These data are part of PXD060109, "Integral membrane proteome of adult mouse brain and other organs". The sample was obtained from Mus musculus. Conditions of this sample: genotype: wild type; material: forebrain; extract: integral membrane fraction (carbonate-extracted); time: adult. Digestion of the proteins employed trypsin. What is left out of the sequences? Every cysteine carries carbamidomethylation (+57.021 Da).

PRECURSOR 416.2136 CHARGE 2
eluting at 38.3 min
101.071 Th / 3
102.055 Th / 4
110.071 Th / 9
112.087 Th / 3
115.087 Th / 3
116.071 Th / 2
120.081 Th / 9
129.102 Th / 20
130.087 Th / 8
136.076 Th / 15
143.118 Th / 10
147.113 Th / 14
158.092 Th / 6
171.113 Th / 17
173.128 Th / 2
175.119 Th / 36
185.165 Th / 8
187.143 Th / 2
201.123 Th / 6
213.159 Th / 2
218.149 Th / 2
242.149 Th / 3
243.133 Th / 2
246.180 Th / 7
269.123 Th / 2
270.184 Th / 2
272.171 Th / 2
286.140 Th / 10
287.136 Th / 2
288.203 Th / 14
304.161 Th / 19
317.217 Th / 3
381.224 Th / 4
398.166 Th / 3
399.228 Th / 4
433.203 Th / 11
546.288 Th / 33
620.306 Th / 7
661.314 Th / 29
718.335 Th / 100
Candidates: {"IGDIEER": 0.99}
Intensity explained: 64% | Backbone bonds with an ion: 6 of 6 | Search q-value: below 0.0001
Peak annotations: 102.055 immonium E; 112.087 immonium R-NH3; 143.118 a2; 158.092 y1-NH3; 171.113 b2; 175.119 y1; 243.133 int IE; 286.140 b3; 287.136 y2-NH3; 304.161 y2; 433.203 y3; 546.288 y4; 661.314 y5; 718.335 y6